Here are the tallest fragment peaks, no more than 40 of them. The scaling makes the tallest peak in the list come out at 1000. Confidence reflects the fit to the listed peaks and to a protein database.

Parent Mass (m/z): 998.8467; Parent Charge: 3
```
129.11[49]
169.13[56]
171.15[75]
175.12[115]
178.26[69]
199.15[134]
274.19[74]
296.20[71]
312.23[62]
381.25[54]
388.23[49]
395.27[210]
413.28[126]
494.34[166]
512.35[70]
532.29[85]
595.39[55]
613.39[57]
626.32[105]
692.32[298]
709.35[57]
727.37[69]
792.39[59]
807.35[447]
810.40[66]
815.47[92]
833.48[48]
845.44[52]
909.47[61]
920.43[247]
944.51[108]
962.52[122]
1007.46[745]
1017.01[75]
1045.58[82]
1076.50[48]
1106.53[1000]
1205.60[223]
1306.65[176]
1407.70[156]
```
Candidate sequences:
* VVLTVTGYEPSTSGPVTTVVSLDC[Carbamidomethyl]GSNVR (99%)
Mass error: +5.6 ppm; Intensity explained: 85%; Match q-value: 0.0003; Protein: Uncharacterized protein (RHE_PD00077, Q8KL06); Position in protein: 59-87; Organism: Rhizobium etli; Precursor neutral mass: 2993.518 Da; Stretches of unproven order: G7-Y8, P10-V16, G25-S26
Marked peaks: {"171.15": "a2", "175.12": "y1", "199.15": "b2", "274.19": "y2", "312.23": "b3", "388.23": "y3", "395.27": "b4-H2O", "413.28": "b4", "494.34": "b5-H2O", "512.35": "b5", "532.29": "y5", "595.39": "b6-H2O", "613.39": "b6", "692.32": "y6", "807.35": "y7", "815.47": "b8-H2O", "833.48": "b8", "920.43": "y8", "944.51": "b9-H2O", "962.52": "b9", "1007.46": "y9", "1017.01": "y20²⁺", "1106.53": "y10", "1205.60": "y11", "1306.65": "y12", "1407.70": "y13"}

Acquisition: The sample material stems from Rhizobium etli CFN 42. Sample conditions: strain: CFN42; material: bacteroids from root nodules; setting: symbiosis with Phaseolus vulgaris; time: 18 days post-inoculation. The digesting enzyme was trypsin. The peptide ions were fragmented by HCD; the mass spectrometer was LTQ.